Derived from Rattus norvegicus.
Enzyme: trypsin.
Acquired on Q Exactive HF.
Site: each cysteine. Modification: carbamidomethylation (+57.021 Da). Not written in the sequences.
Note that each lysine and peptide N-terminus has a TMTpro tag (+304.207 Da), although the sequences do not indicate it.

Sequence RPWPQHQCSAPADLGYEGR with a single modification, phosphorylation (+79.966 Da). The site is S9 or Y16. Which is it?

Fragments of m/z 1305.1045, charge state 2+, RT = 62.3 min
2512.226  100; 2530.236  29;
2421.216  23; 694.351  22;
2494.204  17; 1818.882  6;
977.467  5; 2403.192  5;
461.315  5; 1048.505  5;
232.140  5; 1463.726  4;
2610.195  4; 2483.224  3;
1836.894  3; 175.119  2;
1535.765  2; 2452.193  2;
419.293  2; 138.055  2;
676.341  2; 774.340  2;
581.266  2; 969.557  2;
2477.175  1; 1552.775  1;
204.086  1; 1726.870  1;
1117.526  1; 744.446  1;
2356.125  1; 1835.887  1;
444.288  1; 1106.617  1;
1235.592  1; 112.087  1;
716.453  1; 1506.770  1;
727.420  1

S9 carries the modification: RPWPQHQCS[Phospho]APADLGYEGR. Supporting ion data: y6 at 694.351, y9 at 977.467 and y10 at 1048.505. Fit: S9, not Y16.

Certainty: 99%
Labelled peaks: R-NH3 immonium at 112.09; y1 at 175.12; y2 at 232.14; b1 at 461.32; y5 at 581.27; y6-H2O at 676.34; y6 at 694.35; a3 at 716.45; b3-NH3 at 727.42; b3 at 744.45; b5 at 969.56; y9 at 977.47; y10 at 1048.51; b6 at 1106.62; y11-H3PO4 at 1117.53; b9-H3PO4 at 1463.73